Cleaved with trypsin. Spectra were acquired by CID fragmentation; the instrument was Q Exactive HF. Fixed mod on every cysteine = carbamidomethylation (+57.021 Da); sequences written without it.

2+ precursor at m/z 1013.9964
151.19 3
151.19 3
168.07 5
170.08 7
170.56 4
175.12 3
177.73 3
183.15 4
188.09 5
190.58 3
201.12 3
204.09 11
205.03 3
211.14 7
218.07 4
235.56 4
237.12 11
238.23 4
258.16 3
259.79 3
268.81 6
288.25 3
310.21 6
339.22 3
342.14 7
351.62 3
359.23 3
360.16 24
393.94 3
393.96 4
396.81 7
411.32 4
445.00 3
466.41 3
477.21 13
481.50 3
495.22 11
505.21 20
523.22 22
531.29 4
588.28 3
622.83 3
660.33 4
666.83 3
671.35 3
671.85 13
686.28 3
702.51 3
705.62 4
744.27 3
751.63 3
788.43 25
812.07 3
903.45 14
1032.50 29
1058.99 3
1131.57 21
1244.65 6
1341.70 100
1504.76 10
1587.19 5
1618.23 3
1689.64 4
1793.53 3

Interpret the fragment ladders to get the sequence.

Precursor m/z 1013.9964 at 2+ works out to 2025.978 Da neutral mass.

y series read C-terminus first; origin at water plus a proton (19.018):
y1 175.12: +156.10 = R
y 531.29: +356.17 = a gap of unknown composition
y 660.33: +129.04 = E
y 788.43: +128.10 = K
y 903.45: +115.02 = D
y 1032.50: +129.05 = E
y 1131.57: +99.07 = V
y 1244.65: +113.08 = L/I
y 1341.70: +97.05 = P
y 1504.76: +163.06 = Y
MH+ minus the last y ion: 522.23 = a gap of unknown composition

Reading the b ions from the N-terminus, with a proton (1.007) as the start:
b 360.16: +359.15 = a gap of unknown composition
b 523.22: +163.06 = Y
b 686.28: +163.06 = Y

These singly charged ions give only part of the sequence: [359.15]YYPLVEDKE[356.17]R. L is written for L/I.

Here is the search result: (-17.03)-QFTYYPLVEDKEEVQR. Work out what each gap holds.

(-17.03)-QFT weighs 359.148, for the gap of 359.15.
EVQ weighs 356.170, for the gap of 356.17.
Calculated mass 2025.968 Da; observed 2025.978 Da.

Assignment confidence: confident
Fragment matches: y1+ 175.12 | PL-CO internal 183.15 | PL internal 211.14 | PLV internal 310.21 | b3-H2O+ 342.14 | b3+ 360.16 | a4+ 495.22 | b4-H2O+ 505.21 | b4+ 523.22 | y4+ 531.29 | y10++ 622.83 | y5+ 660.33 | y11++ 671.35 | b5+ 686.28 | y6+ 788.43 | y7+ 903.45 | y8+ 1032.50 | y9+ 1131.57 | y10+ 1244.65 | y11+ 1341.70 | y12+ 1504.76